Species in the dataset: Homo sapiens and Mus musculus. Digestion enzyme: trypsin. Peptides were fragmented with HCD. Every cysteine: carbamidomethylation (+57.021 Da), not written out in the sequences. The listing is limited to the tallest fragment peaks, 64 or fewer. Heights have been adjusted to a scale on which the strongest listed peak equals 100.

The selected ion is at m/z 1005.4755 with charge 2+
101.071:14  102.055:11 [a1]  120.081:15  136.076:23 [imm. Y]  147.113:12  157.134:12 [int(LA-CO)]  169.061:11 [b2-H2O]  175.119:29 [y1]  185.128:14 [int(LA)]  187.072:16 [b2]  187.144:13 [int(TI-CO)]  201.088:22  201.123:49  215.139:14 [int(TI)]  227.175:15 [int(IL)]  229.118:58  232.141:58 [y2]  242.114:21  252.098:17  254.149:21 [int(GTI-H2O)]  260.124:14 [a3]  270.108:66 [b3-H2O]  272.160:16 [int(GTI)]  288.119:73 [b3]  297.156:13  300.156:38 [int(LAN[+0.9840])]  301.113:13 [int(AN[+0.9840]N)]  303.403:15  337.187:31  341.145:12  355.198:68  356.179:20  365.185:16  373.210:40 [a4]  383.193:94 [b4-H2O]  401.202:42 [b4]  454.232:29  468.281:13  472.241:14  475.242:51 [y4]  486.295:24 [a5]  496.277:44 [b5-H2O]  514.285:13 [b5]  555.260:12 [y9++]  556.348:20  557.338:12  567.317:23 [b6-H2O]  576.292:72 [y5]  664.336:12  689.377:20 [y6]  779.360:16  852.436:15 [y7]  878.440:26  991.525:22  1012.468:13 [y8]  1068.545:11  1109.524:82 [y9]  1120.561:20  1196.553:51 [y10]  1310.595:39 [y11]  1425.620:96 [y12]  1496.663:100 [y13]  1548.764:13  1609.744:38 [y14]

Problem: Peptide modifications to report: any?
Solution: Yes. What should be reported: deamidation on N7.

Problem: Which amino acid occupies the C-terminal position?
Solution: R, arginine.

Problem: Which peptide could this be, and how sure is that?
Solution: EGTILAN[+0.9840]NSPCYITGWGR
ID confidence: 95%

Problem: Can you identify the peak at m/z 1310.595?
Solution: The signal at m/z 1310.595 corresponds to y11, namely the last 11 residues (NSPCYITGWGR), charge 1+.